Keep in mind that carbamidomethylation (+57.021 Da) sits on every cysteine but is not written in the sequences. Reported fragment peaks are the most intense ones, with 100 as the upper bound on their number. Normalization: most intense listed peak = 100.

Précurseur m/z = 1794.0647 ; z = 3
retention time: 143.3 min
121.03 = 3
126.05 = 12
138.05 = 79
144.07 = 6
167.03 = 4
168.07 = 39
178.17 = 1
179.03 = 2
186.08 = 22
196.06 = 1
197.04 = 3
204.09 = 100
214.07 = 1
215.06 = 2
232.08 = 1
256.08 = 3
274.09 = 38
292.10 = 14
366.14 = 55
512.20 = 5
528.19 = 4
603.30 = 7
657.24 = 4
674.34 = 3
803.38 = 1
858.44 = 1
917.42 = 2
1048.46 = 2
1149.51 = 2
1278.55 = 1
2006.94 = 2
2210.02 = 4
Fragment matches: 138.05 -> HexNAc fragment oxonium, 144.07 -> HexNAc fragment oxonium, 168.07 -> HexNAc-2H2O oxonium, 186.08 -> HexNAc-H2O oxonium, 204.09 -> HexNAc oxonium, 274.09 -> NeuAc-H2O oxonium, 292.10 -> NeuAc oxonium, 366.14 -> HexHexNAc oxonium, 512.20 -> HexHexNAcFuc oxonium, 528.19 -> Hex2HexNAc oxonium, 603.30 -> y5, 657.24 -> HexHexNAcNeuAc oxonium, 674.34 -> y6, 803.38 -> y7, 858.44 -> b8, 917.42 -> y8, 1048.46 -> y9, 1149.51 -> y10, 1278.55 -> y11, 2006.94 -> Y0, 2210.02 -> Y1
Best hit: AVISMLNETMNEAPEETK carrying about 3373 Da of N-glycan of unsettled composition
Estimated confidence: 90%
Alternative assignments: none
Measured neutral mass: 5379.172 Da

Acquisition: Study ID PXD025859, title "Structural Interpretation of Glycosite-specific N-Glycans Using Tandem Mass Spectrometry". Sample details: organism: Mus musculus; material: brain; treatment: untreated; extract: C18 desalting, MAX then HILIC glycopeptide enrichment. Enzyme: trypsin. The instrument in this experiment was Orbitrap Fusion Lumos; ions were fragmented by HCD.